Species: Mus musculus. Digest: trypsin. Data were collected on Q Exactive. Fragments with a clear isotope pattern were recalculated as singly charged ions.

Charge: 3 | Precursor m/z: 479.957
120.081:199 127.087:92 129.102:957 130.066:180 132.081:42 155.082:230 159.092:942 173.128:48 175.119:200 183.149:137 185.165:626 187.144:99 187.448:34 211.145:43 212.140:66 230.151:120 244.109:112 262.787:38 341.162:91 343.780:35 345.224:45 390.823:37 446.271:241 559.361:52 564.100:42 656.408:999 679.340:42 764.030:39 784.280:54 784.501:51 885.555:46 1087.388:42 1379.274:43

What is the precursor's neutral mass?
The neutral mass is 1436.849 Da, from (m/z − 1.00728) × 3.

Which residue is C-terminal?
R = arginine.

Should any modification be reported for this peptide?
No, there is none to report.

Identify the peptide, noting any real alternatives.
LVPGWTKPITIGR
Conf.: secure

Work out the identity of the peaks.
127.087 -> int(PG-CO) | 155.082 -> int(PG) | 159.092 -> imm(W) | 175.119 -> y(1) | 183.149 -> int(PI-CO) | 185.165 -> a(2) | 211.145 -> int(PI) | 212.140 -> int(TK-H2O) | 230.151 -> int(TK) | 244.109 -> int(GW) | 341.162 -> int(PGW) | 345.224 -> y(3) | 446.271 -> y(4) | 559.361 -> y(5) | 656.408 -> y(6) | 784.501 -> y(7) | 885.555 -> y(8)

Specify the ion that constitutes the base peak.
The identity of the m/z 656.408 peak is y(6): the last 6 residues (PITIGR), charge 1+.

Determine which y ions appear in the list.
y1, y3, y4, y5, y6, y7 and y8.

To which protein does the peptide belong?
Isocitrate dehydrogenase [NADP], mitochondrial (Idh2, P54071), residues 160 to 172.

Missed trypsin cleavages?
The peptide contains none.